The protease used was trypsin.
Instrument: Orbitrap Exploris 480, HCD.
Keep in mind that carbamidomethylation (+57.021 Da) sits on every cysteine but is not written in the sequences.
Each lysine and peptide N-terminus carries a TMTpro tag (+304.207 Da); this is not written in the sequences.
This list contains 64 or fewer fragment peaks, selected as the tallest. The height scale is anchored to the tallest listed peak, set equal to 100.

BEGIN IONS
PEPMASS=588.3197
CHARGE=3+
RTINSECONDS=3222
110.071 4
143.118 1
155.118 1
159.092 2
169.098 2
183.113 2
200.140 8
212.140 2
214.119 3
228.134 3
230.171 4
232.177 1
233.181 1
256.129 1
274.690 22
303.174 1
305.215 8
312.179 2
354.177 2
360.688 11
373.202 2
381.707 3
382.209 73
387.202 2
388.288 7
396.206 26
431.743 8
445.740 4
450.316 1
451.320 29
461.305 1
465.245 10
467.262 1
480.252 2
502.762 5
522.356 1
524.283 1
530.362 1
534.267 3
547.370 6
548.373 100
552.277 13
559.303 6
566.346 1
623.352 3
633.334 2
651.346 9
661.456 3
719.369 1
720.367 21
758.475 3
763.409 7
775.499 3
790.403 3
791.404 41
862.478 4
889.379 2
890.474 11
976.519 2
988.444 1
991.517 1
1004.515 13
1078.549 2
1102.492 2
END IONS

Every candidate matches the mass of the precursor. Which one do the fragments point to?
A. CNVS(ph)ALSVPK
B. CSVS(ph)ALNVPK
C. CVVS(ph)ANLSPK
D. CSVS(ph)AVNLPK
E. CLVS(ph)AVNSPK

CSVS(ph)AVNLPK, choice D. Per candidate, the matched b and y ions number 4 for A, 7 for B, 4 for C, 11 for D and 4 for E.

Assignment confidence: 99%
Matched peaks: 200.140 -> internal NL-CO, 214.119 -> internal VN, 228.134 -> internal NL, 274.690 -> y2++, 305.215 -> intact tag, 451.320 -> y1, 465.245 -> b1, 524.283 -> a2, 530.362 -> y2-H2O, 534.267 -> b2-H2O, 548.373 -> y2, 552.277 -> b2, 623.352 -> a3, 633.334 -> b3-H2O, 651.346 -> b3, 661.456 -> y3, 720.367 -> b4-H3PO4, 758.475 -> y4-NH3, 775.499 -> y4, 791.404 -> b5-H3PO4, 889.379 -> b5, 890.474 -> b6-H3PO4, 988.444 -> b6, 1004.515 -> b7-H3PO4, 1102.492 -> b7